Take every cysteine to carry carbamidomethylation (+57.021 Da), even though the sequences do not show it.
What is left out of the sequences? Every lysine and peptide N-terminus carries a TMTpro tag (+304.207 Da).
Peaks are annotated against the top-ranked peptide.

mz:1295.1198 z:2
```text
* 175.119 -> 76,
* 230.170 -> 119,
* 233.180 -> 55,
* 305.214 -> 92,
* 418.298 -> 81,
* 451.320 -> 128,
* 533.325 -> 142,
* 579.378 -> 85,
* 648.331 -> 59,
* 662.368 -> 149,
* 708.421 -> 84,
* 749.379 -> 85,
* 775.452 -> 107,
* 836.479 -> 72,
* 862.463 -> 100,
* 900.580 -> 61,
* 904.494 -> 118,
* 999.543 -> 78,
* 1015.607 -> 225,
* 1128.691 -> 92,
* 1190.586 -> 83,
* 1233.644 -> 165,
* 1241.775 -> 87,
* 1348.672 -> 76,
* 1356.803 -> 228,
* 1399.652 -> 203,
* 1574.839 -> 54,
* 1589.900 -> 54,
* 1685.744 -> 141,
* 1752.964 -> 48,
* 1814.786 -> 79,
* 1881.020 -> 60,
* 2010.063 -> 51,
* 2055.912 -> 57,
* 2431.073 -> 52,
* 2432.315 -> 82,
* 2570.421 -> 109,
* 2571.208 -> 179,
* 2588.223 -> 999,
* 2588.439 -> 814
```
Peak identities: y1 +R (175.12), y6 (648.33), y7 +T (749.38), y8 +I (862.46), y12 (1399.65), y15 +GND (1685.74), y16 +E (1814.79), b1 +L (418.30), b2 +D (533.33), b3 +E (662.37), b4 +I (775.45), b5 +E (904.49), b8 +GND (1190.59), tag ion (305.21)
Leading candidate: LDEIEGNDCTFEITGSTVER (confidence 99%)
Elemental formula: C102[13C]7H174N26[15N]2O42S | Theoretical neutral mass: 2588.2237 Da | Share of listed intensity explained: 27% | Cleavages seen: 10 of 19 | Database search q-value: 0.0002 | Observed mass: 2588.225 Da
Apparently also in the isolation window: YKDIIDSFYQEQK [z=2] - y1 (451.32), y2 (579.38), y3 (708.42), y4 (836.48), b2 (900.58), y5 (999.54), b3 (1015.61), b4 (1128.69), y7 (1233.64), b5 (1241.78), y8 (1348.67), b6 (1356.80), y10 (1574.84)

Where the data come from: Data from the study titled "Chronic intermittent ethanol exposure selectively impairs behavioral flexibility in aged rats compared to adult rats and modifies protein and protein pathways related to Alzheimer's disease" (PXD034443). The sample was obtained from Rattus norvegicus. Sample details: material: hippocampus; time: young adult (8 weeks old at start); tmt mix: ethanol gavage and water gavage rats; fraction: 9. The protease used was trypsin. The mass spectrometer was Q Exactive HF.